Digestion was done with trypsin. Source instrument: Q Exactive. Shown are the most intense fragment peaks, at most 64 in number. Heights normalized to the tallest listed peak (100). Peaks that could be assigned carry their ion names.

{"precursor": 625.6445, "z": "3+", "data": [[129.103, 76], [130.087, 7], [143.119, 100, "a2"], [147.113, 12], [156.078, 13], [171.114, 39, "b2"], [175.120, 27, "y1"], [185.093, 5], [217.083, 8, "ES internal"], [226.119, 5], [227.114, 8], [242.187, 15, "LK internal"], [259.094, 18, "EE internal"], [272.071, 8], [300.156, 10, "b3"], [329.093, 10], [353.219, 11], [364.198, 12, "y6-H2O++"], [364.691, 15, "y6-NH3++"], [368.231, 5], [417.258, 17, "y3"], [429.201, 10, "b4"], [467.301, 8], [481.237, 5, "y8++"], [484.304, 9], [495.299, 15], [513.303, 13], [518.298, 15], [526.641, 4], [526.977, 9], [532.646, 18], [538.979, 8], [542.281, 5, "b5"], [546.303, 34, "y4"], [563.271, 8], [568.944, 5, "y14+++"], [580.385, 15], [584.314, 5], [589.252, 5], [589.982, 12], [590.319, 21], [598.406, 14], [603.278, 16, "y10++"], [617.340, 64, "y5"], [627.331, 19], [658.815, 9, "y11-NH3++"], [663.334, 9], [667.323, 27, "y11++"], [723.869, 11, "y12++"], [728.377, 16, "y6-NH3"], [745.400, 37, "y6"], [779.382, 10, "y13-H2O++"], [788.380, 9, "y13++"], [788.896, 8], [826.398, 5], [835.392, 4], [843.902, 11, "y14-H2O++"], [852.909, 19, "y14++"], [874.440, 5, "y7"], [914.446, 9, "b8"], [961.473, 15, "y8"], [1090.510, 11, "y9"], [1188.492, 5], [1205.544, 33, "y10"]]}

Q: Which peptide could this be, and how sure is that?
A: GLEELKN(deam)ESEQAENKR
Conf.: 99%
Close rivals: nothing close